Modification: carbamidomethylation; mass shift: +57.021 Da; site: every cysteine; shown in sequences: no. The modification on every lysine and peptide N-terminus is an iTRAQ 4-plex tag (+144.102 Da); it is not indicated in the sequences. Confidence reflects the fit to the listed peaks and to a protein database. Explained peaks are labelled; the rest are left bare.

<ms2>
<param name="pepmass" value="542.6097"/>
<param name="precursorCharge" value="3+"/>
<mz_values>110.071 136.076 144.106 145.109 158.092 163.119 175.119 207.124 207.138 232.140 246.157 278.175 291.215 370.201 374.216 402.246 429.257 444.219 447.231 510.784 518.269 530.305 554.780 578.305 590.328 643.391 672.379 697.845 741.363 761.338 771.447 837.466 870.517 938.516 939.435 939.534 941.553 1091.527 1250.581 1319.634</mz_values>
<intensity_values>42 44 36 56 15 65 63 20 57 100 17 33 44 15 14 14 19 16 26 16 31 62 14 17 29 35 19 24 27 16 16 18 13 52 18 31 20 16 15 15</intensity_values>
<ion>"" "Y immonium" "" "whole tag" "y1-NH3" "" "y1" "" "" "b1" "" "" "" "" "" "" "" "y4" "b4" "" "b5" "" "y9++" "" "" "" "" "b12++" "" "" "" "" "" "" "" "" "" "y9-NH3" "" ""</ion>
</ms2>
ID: SSGAAPTYFRPN[Deamidated]GR
P(correct): 0.90
Competing matches: n/a
Chemical formula: C68[13C]3H108N21[15N]O22; Explained intensity: 34%; Source protein: 85/88 kDa calcium-independent phospholipase A2 (Pla2g6, P97819); Protein positions: 637-650; Organism: Mus musculus; Residues the ladder does not order: S2-A4, P6-R10, P11-N12

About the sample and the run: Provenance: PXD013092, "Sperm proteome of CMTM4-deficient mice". Species sampled: Mus musculus. The sample: material: sperm; itraq mix: Cmtm4 knockout and wild type. Digested with trypsin. Measured on Q Exactive.